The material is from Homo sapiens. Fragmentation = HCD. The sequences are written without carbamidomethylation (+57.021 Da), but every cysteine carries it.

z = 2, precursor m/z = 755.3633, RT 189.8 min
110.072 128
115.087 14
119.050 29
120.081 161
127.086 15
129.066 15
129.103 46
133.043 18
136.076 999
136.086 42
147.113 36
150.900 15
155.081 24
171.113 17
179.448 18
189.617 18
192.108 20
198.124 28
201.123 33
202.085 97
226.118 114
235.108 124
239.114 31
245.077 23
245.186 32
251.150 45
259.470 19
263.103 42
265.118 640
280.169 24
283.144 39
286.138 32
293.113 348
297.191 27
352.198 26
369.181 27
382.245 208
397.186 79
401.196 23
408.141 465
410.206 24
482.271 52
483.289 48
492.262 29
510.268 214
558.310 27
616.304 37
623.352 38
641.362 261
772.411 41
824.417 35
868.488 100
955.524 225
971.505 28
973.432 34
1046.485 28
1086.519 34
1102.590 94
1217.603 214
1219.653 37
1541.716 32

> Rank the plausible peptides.
YEDFSNLGTTHLL
Confidence in the match: very strong
Could also be: -

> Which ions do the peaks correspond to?
- Imm-H, 110.072
- Imm-F, 120.081
- Imm-Y, 136.076
- internal-LG, 171.113
- internal-FS, 235.108
- internal-TH, 239.114
- internal-ED, 245.077
- y2, 245.186
- internal-HL, 251.150
- internal-DF, 263.103
- a2, 265.118
- b2, 293.113
- internal-THL, 352.198
- y3, 382.245
- internal-GTTH, 397.186
- b3, 408.141
- y4, 483.289
- y6-H2O, 623.352
- y6, 641.362
- y8, 868.488
- y9, 955.524
- y10, 1102.590

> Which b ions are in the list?
b2 and b3.

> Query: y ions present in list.
y2, y3, y4, y6, y8, y9 and y10.

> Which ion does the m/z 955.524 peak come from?
m/z 955.524: y9, the last 9 residues (SNLGTTHLL), charge 1+.

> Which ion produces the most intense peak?
The signal at m/z 136.076 is annotated Imm-Y: the immonium ion of tyrosine.